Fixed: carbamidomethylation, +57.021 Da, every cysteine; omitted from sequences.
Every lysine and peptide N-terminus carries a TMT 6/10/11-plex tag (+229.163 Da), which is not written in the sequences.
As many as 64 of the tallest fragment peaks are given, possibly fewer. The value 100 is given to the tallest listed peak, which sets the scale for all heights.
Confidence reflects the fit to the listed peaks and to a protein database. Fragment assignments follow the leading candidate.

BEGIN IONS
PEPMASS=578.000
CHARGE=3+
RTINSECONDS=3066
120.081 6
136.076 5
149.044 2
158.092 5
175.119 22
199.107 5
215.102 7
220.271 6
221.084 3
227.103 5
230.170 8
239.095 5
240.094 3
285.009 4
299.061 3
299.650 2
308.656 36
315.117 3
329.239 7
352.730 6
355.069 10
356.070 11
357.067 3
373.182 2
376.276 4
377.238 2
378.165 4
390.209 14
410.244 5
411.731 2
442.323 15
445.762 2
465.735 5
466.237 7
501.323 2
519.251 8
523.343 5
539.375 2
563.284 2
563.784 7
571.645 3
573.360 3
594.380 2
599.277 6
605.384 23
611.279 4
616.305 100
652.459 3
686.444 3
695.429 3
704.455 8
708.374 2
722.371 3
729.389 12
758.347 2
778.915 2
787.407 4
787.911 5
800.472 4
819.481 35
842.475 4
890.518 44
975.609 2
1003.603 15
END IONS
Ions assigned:
136.076: immonium Y
158.092: y1-NH3
175.119: y1
199.107: internal PE-CO
215.102: internal VD
227.103: internal PE
230.170: intact tag
299.650: y5-H2O^2
308.656: y5^2
329.239: b1
373.182: y3-NH3
378.165: internal YVD
390.209: y3
442.323: b2
519.251: y4
599.277: y5-NH3
605.384: b3
616.305: y5
686.444: b4-H2O
704.455: b4
729.389: y6
819.481: b5
842.475: y7
890.518: b6
975.609: a7
1003.603: b7
Match: VIYVDALLPETNR
Probability correct: 0.99
Modifications: only the fixed ones
Formula: C76[13C]4H131N18[15N]O23
Monoisotopic mass: 1730.9770 Da
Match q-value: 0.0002
Precursor neutral mass: 1730.978 Da
Order not shown by the fragments: T11-N12

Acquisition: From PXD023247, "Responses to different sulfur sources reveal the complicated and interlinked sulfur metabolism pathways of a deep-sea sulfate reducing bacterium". The sample is from Oceanidesulfovibrio marinus. Sample conditions: run type: fraction series; strain: CS1; material: cells. The peptides result from digestion with trypsin. Measured on Q Exactive Plus (HCD).